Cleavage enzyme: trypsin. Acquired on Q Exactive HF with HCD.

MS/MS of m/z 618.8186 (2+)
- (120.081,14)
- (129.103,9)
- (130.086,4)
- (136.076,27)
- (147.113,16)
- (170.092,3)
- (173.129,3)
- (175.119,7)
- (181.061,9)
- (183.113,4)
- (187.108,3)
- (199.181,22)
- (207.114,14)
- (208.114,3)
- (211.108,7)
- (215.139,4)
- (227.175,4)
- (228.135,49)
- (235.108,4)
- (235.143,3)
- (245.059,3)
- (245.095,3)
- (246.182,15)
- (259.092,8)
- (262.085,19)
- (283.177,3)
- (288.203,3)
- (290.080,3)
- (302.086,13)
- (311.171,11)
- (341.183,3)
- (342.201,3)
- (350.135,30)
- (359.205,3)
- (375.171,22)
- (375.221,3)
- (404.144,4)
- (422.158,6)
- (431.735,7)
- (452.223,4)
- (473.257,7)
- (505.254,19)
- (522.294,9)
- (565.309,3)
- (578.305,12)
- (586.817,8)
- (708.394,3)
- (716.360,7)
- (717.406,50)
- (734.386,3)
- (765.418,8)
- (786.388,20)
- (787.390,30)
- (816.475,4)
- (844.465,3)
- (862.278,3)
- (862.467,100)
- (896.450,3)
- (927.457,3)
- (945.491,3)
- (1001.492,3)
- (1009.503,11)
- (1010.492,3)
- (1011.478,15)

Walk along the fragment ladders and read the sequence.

Precursor neutral mass is 1235.623 Da (m/z 618.8186, charge state 2+).

y series from the C-terminal end, starting value H2O + H+ (19.018):
y1 147.113: +128.095 = K
y2 246.182: +99.069 = V
y3 375.221: +129.039 = E
y4 522.294: +147.073 = F
y6 708.394: +186.100 = a gap (could be S + V, in either order)
y7 765.418: +57.024 = G
y8 862.467: +97.049 = P
y9 1009.503: +147.036 = M(+15.99)
Last y ion to whole peptide (MH+): 227.13 = a gap (could be A + R, or L/I + N, or Q + V, in either order)

From a start of one proton (1.007), the b ions read from the N-terminal end:
b2 228.135: +227.128 = a gap (could be A + R, or L/I + N, or Q + V, in either order)
b3 375.171: +147.036 = M(+15.99)

Partial sequence: <gap 227.128>M(+15.99)PG<gap 186.100>FEVK.

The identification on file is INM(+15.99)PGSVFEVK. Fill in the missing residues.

227.128 = IN (calculated 227.127)
186.100 = SV (calculated 186.100)
Its calculated mass is 1235.622 Da, and the precursor gives 1235.623.

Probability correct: 0.99
Peak identities: imm. F (120.081), y1-H2O+ (129.103), y1-NH3+ (130.086), y1+ (147.113), internal SV (187.108), b2-NH3+ (211.108), b2+ (228.135), internal M(+15.99)P (245.095), y2+ (246.182), internal NM(+15.99) (262.085), b3-CH4SO+ (311.171), internal PGSV (341.183), b3+ (375.171), y3+ (375.221), y8++ (431.735), y9-CH4SO++ (473.257), y9++ (505.254), y4+ (522.294), precursor-CH4SO++ (586.817), y6+ (708.394), y7+ (765.418), y8-H2O+ (844.465), y8+ (862.467), b9-CH4SO+ (927.457), y9+ (1009.503)